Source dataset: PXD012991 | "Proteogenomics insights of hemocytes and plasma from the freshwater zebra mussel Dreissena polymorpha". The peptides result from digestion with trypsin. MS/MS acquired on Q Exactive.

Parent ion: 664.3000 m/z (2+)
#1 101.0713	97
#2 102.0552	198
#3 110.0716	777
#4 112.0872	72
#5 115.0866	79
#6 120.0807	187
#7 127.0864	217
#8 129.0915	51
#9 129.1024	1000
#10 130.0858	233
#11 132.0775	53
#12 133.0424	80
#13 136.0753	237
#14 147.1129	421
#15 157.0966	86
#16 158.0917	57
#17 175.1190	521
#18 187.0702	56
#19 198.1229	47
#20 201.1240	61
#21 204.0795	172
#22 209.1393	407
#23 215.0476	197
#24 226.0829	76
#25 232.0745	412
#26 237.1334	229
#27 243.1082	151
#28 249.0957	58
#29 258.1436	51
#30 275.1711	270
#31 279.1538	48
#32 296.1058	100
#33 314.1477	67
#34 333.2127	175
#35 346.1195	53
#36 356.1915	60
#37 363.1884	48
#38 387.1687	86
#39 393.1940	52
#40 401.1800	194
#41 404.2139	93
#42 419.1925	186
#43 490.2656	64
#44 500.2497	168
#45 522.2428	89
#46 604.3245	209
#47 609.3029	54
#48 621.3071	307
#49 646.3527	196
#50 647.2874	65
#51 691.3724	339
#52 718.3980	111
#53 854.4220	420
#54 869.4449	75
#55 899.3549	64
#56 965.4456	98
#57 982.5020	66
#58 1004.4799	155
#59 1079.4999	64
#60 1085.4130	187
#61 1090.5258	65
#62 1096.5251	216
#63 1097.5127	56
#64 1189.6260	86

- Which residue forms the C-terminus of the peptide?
  Lysine, written K.

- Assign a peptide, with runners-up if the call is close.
  * AC[Carbamidomethyl]NQYSSLEGAK, secure, 99%

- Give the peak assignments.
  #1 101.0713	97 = immonium Q
#2 102.0552	198 = immonium E
#3 110.0716	777 = ?
#4 112.0872	72 = ?
#5 115.0866	79 = ?
#6 120.0807	187 = ?
#7 127.0864	217 = ?
#8 129.0915	51 = ?
#9 129.1024	1000 = y1-18
#10 130.0858	233 = y1-17
#11 132.0775	53 = ?
#12 133.0424	80 = immonium C(cam)
#13 136.0753	237 = immonium Y
#14 147.1129	421 = y1
#15 157.0966	86 = ?
#16 158.0917	57 = ?
#17 175.1190	521 = ?
#18 187.0702	56 = ?
#19 198.1229	47 = ?
#20 201.1240	61 = y2-17
#21 204.0795	172 = a2
#22 209.1393	407 = ?
#23 215.0476	197 = ?
#24 226.0829	76 = ?
#25 232.0745	412 = b2
#26 237.1334	229 = ?
#27 243.1082	151 = ?
#28 249.0957	58 = ?
#29 258.1436	51 = y3-17
#30 275.1711	270 = y3
#31 279.1538	48 = ?
#32 296.1058	100 = ?
#33 314.1477	67 = ?
#34 333.2127	175 = ?
#35 346.1195	53 = b3
#36 356.1915	60 = ?
#37 363.1884	48 = ?
#38 387.1687	86 = ?
#39 393.1940	52 = ?
#40 401.1800	194 = ?
#41 404.2139	93 = y4
#42 419.1925	186 = ?
#43 490.2656	64 = ?
#44 500.2497	168 = ?
#45 522.2428	89 = ?
#46 604.3245	209 = y6
#47 609.3029	54 = ?
#48 621.3071	307 = ?
#49 646.3527	196 = ?
#50 647.2874	65 = ?
#51 691.3724	339 = y7
#52 718.3980	111 = ?
#53 854.4220	420 = y8
#54 869.4449	75 = ?
#55 899.3549	64 = ?
#56 965.4456	98 = y9-17
#57 982.5020	66 = ?
#58 1004.4799	155 = ?
#59 1079.4999	64 = y10-17
#60 1085.4130	187 = ?
#61 1090.5258	65 = ?
#62 1096.5251	216 = y10
#63 1097.5127	56 = ?
#64 1189.6260	86 = ?

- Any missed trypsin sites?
  Missed sites: 0.

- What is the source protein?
  FAD-binding FR-type domain-containing protein (DPMN_051973, A0A9D4HML9), residues 590 to 601; the same sequence is also encoded elsewhere (other genes: 1).

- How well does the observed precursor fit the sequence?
  The deviation from the calculated m/z of 664.3010 is -1.5 ppm.